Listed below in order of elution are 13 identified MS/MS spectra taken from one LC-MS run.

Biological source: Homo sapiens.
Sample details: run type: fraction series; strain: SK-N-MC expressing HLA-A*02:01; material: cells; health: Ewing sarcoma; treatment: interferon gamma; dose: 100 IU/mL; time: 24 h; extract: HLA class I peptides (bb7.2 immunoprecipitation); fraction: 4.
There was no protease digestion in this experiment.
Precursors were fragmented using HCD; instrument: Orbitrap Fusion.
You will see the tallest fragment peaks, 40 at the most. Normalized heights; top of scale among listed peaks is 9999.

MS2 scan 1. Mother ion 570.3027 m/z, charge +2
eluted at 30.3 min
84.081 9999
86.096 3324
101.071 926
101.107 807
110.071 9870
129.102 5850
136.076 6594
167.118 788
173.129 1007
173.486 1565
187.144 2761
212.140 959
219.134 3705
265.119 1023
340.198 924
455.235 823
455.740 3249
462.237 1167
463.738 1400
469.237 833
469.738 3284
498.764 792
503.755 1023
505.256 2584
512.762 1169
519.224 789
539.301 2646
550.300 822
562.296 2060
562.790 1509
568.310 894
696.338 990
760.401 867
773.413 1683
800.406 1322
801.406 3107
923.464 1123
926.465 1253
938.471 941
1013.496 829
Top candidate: TLHRYEHAL
Posterior probability: 90%
Ion assignments: 86.096 imm(L/I) | 110.071 imm(H) | 136.076 imm(Y) | 187.144 a2 | 340.198 y3 | 469.237 y4 | 800.406 b6

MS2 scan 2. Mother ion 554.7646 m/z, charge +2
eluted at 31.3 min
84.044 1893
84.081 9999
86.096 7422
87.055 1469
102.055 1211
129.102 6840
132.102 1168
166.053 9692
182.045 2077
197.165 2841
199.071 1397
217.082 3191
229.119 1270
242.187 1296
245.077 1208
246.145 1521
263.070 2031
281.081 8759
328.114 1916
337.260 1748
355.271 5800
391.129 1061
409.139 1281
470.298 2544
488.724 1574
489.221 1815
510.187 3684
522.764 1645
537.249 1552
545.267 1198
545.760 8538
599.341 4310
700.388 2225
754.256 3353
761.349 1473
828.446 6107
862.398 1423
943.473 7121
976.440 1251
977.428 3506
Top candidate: KLIDETQDM[Oxidation]
Posterior probability: 99%
Ion assignments: 84.044 imm(E-H2O) | 84.081 imm(K-NH3) | 86.096 imm(L/I) | 102.055 imm(E) | 166.053 y1 | 217.082 y2-CH4SO | 229.119 int(ID) | 242.187 b2 | 245.077 int(DE) | 263.070 y2-H2O | 281.081 y2 | 337.260 b3-H2O | 355.271 b3 | 391.129 y3-H2O | 409.139 y3 | 470.298 b4 | 510.187 y4 | 522.764 precursor-CH4SO^2 | 545.760 precursor-H2O^2 | 599.341 b5 | 700.388 b6 | 754.256 y6 | 828.446 b7 | 943.473 b8

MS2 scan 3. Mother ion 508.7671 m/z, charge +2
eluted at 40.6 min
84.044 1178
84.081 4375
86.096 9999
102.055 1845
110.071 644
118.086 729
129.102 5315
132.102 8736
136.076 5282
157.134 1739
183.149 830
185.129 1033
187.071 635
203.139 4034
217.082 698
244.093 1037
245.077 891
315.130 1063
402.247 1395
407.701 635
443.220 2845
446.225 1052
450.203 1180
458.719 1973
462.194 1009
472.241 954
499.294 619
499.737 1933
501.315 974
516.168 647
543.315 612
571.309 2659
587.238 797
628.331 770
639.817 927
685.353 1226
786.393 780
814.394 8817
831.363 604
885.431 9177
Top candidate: KVDEVGGEAL
Posterior probability: 99%
Ion assignments: 84.044 imm(E-H2O) | 84.081 imm(K-NH3) | 86.096 imm(L/I) | 102.055 imm(E) | 132.102 y1 | 185.129 y2-H2O | 187.071 int(GE) | 203.139 y2 | 217.082 int(DE-CO) | 244.093 int(GGE) | 245.077 int(DE) | 315.130 int(GGEA) | 407.701 b8^2 | 443.220 b9^2 | 446.225 y5 | 472.241 b4 | 543.315 a5 | 571.309 b5 | 628.331 b6 | 685.353 b7 | 814.394 b8 | 885.431 b9

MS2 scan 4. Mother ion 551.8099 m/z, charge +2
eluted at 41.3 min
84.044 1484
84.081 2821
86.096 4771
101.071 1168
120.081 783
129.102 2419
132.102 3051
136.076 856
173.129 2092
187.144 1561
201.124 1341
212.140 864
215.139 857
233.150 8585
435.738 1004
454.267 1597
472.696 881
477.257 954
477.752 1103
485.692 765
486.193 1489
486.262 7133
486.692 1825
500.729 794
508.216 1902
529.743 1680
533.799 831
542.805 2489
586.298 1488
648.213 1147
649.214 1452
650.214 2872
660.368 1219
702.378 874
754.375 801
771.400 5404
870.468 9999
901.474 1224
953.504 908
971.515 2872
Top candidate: KLQESGQVTI
Posterior probability: 90%
Ion assignments: 84.044 imm(E-H2O) | 84.081 imm(K-NH3) | 86.096 imm(L/I) | 101.071 imm(Q) | 132.102 y1 | 173.129 int(VT-CO) | 201.124 int(VT) | 215.139 y2-H2O | 233.150 y2 | 435.738 b8^2 | 477.257 b9-H2O^2 | 477.752 b9-NH3^2 | 486.262 b9^2 | 542.805 precursor-H2O^2 | 754.375 b7-NH3 | 771.400 b7 | 870.468 b8 | 953.504 b9-H2O | 971.515 b9

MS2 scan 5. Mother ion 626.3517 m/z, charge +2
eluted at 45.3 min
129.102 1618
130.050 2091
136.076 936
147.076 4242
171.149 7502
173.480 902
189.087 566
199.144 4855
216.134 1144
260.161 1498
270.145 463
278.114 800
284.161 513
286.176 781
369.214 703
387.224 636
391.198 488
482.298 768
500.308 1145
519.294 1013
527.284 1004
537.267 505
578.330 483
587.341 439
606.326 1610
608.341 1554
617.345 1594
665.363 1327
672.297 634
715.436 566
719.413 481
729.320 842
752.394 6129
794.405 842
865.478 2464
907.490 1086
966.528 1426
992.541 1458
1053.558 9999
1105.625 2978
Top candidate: VVSTISKGGYLQ
Posterior probability: 99%
Ion assignments: 130.050 y1-NH3 | 136.076 imm(Y) | 147.076 y1 | 171.149 a2 | 189.087 int(ST) | 199.144 b2 | 216.134 int(SK) | 260.161 y2 | 278.114 int(GGY) | 286.176 b3 | 369.214 b4-H2O | 387.224 b4 | 391.198 int(GGYL) | 482.298 b5-H2O | 500.308 b5 | 527.284 y10^2 | 537.267 y5 | 587.341 b6 | 617.345 precursor-H2O^2 | 665.363 y6 | 715.436 b7 | 752.394 y7 | 865.478 y8 | 966.528 y9 | 992.541 b10 | 1053.558 y10 | 1105.625 b11

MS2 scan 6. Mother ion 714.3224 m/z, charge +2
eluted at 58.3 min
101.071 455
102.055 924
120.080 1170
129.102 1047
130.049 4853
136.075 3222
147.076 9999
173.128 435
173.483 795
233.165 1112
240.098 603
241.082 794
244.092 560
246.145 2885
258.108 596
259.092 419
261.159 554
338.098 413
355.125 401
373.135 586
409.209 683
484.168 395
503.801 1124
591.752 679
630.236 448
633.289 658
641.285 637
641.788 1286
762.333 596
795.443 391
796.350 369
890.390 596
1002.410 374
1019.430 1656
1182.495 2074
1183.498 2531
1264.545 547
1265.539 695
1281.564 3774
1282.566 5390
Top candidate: FIENEEQEYVQ
Posterior probability: 99%
Ion assignments: 101.071 imm(Q) | 102.055 imm(E) | 120.080 imm(F) | 130.049 y1-NH3 | 136.075 imm(Y) | 147.076 y1 | 233.165 a2 | 240.098 int(EQ-H2O) | 241.082 int(EE-H2O) | 244.092 int(EN) | 246.145 y2 | 258.108 int(EQ) | 259.092 int(EE) | 261.159 b2 | 355.125 int(ENE-H2O) | 373.135 int(ENE) | 409.209 y3 | 633.289 b5 | 762.333 b6 | 890.390 b7 | 1002.410 b8-NH3 | 1019.430 b8 | 1182.495 b9 | 1183.498 b9 iso1 | 1264.545 b10-NH3 | 1265.539 b10-NH3 iso1 | 1281.564 b10 | 1282.566 b10 iso1

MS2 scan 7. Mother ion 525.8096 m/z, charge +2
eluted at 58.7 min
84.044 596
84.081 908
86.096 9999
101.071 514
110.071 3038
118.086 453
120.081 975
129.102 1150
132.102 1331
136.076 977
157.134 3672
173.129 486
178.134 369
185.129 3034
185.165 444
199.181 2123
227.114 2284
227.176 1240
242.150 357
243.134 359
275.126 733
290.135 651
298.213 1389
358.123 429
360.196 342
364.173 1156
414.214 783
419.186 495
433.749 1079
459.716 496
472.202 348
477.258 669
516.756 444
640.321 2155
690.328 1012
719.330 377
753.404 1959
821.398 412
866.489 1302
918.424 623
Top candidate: ALLLYLHHA
Posterior probability: 99%
Ion assignments: 86.096 imm(L/I) | 110.071 imm(H) | 136.076 imm(Y) | 157.134 a2 | 185.129 b2 | 199.181 int(LL-CO) | 227.114 y2 | 227.176 int(LL) | 275.126 int(HH) | 298.213 b3 | 364.173 y3 | 414.214 int(YLH) | 433.749 y7^2 | 477.258 y4 | 640.321 y5 | 753.404 y6 | 866.489 y7

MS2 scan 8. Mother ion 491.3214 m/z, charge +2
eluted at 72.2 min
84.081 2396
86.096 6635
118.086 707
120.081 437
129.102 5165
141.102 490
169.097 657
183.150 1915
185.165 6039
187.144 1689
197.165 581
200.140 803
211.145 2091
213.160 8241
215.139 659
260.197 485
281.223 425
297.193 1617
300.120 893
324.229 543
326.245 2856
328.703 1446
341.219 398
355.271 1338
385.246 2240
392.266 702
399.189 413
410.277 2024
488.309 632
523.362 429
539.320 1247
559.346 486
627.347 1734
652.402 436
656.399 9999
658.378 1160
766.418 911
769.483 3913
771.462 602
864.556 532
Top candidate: VLLPAKLEV
Posterior probability: 99%
Ion assignments: 84.081 imm(K-NH3) | 86.096 imm(L/I) | 118.086 y1 | 141.102 int(PA-CO) | 169.097 int(PA) | 183.150 int(LP-CO) | 185.165 a2 | 200.140 int(AK) | 211.145 int(LP) | 213.160 b2 | 297.193 int(PAK) | 324.229 int(LLP) | 326.245 b3 | 328.703 y6^2 | 385.246 y7^2 | 410.277 int(LPAK) | 488.309 y4 | 539.320 int(PAKLE) | 559.346 y5 | 656.399 y6 | 769.483 y7 | 864.556 b8

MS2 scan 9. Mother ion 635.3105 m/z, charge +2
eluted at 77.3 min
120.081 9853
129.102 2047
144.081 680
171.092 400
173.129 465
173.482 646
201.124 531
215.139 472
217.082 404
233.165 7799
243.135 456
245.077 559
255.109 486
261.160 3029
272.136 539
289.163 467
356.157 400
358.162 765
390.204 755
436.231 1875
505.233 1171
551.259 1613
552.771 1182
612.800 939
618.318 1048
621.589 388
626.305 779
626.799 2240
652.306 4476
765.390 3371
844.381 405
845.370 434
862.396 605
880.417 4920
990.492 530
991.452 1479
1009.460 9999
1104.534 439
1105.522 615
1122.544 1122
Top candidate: FLEDLTDRNF
Posterior probability: 99%
Ion assignments: 120.081 imm(F) | 215.139 int(LT) | 217.082 int(TD) | 233.165 a2 | 243.135 int(LE) | 245.077 int(ED) | 261.160 b2 | 272.136 int(DR) | 358.162 int(LED) | 390.204 b3 | 436.231 y3 | 505.233 b4 | 551.259 y4 | 552.771 b9^2 | 618.318 b5 | 626.305 precursor-H2O^2 | 626.799 precursor-NH3^2 | 652.306 y5 | 765.390 y6 | 880.417 y7 | 990.492 b8 | 991.452 y8-H2O | 1009.460 y8 | 1104.534 b9 | 1105.522 y9-NH3 | 1122.544 y9

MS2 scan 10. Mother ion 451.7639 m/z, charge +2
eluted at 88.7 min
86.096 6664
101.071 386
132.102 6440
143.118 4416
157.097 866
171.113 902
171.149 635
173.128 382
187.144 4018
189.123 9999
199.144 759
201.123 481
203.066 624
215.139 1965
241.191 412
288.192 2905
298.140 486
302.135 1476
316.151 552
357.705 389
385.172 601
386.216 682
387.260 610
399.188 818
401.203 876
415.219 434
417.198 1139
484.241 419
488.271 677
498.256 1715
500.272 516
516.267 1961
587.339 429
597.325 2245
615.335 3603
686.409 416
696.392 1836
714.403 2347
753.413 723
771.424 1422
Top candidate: TLSDVVVGL
Posterior probability: 98%
Ion assignments: 86.096 imm(L/I) | 132.102 y1 | 157.097 int(VG) | 171.113 y2-H2O | 171.149 int(VV-CO) | 173.128 int(LS-CO) | 187.144 a2 | 189.123 y2 | 199.144 int(VV) | 201.123 int(LS) | 203.066 int(SD) | 215.139 b2 | 288.192 y3 | 298.140 int(LSD-H2O) | 302.135 int(SDV) | 316.151 int(LSD) | 387.260 y4 | 399.188 b4-H2O | 401.203 int(SDVV) | 415.219 int(LSDV) | 417.198 b4 | 488.271 a5 | 498.256 b5-H2O | 516.267 b5 | 587.339 a6 | 597.325 b6-H2O | 615.335 b6 | 686.409 a7 | 696.392 b7-H2O | 714.403 b7 | 753.413 b8-H2O | 771.424 b8

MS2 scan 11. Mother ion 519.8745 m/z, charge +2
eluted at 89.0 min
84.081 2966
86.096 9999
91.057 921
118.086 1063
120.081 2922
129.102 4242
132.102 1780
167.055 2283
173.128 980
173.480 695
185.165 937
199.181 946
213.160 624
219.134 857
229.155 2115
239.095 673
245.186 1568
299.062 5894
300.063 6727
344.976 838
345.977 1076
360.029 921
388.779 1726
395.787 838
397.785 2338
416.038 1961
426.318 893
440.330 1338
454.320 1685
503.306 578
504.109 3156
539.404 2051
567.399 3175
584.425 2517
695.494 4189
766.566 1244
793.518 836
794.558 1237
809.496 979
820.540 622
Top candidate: RLALLKVLL
Posterior probability: 99%
Ion assignments: 84.081 imm(K-NH3) | 86.096 imm(L/I) | 132.102 y1 | 245.186 y2 | 388.779 b7-H2O^2 | 397.785 b7^2 | 539.404 a5 | 567.399 b5 | 695.494 b6 | 766.566 a7 | 794.558 b7

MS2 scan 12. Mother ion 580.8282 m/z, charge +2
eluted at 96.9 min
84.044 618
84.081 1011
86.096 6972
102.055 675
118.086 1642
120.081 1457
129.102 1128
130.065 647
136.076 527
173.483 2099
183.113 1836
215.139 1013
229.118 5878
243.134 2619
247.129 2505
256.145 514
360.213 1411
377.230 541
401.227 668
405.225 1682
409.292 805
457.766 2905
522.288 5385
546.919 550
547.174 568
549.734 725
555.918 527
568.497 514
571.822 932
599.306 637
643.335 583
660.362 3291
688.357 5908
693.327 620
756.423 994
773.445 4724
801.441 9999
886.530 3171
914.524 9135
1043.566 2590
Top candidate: RTFPWIIEV
Posterior probability: 99%
Ion assignments: 84.044 imm(E-H2O) | 86.096 imm(L/I) | 102.055 imm(E) | 118.086 y1 | 120.081 imm(F) | 215.139 int(IE-CO) | 229.118 y2-H2O | 243.134 int(IE) | 247.129 y2 | 360.213 y3 | 377.230 a3 | 401.227 b6^2 | 405.225 b3 | 457.766 b7^2 | 522.288 b8^2 | 571.822 precursor-H2O^2 | 660.362 a5 | 688.357 b5 | 756.423 y6 | 773.445 a6 | 801.441 b6 | 886.530 a7 | 914.524 b7 | 1043.566 b8

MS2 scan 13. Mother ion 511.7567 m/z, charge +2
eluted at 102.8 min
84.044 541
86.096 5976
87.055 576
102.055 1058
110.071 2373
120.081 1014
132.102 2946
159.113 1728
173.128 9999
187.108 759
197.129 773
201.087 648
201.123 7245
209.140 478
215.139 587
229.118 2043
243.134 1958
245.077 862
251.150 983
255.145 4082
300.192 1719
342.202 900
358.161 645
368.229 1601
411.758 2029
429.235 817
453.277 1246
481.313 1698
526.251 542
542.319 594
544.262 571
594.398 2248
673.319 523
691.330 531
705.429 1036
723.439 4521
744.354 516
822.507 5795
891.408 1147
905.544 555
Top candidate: SVDELFAEI
Posterior probability: 98%
Ion assignments: 84.044 imm(E-H2O) | 86.096 imm(L/I) | 102.055 imm(E) | 120.081 imm(F) | 132.102 y1 | 159.113 a2 | 187.108 b2 | 243.134 y2-H2O | 358.161 int(DEL) | 526.251 b5-H2O | 544.262 b5 | 673.319 b6-H2O | 691.330 b6 | 744.354 b7-H2O | 891.408 b8
Probably mixed in: SLVEIILHV/2 at m/z 511.82, with 201.123 b2 | 255.145 y2 | 300.192 b3 | 368.229 y3 | 429.235 b4 | 481.313 y4 | 542.319 b5 | 594.398 y5 | 723.439 y6 | 822.507 y7 | 905.544 b8